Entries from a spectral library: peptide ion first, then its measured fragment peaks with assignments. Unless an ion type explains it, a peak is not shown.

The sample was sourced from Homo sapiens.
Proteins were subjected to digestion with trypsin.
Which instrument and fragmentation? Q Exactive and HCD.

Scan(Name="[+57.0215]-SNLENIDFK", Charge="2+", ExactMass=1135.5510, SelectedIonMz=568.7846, ions=[(117.066, 623, "a1"), (120.081, 74, "imm(F)"), (129.103, 195, "y1-H2O"), (130.087, 121, "y1-NH3"), (147.113, 295, "y1"), (200.140, 125, "NL-CO internal"), (228.134, 151, "NL internal"), (231.109, 88, "a2"), (241.094, 197, "b2-H2O"), (259.104, 962, "b2"), (276.170, 77, "y2-H2O"), (294.182, 1000, "y2"), (343.161, 135, "NID internal"), (357.178, 163, "NLE internal"), (372.188, 162, "b3"), (409.209, 534, "y3"), (484.207, 85, "b4-NH3"), (522.294, 205, "y4"), (619.307, 110, "y5-NH3"), (636.336, 741, "y5"), (747.368, 199, "y6-H2O"), (765.378, 703, "y6"), (878.463, 676, "y7"), (975.488, 131, "y8-NH3"), (992.508, 135, "y8")])
Confidence: probable, 90%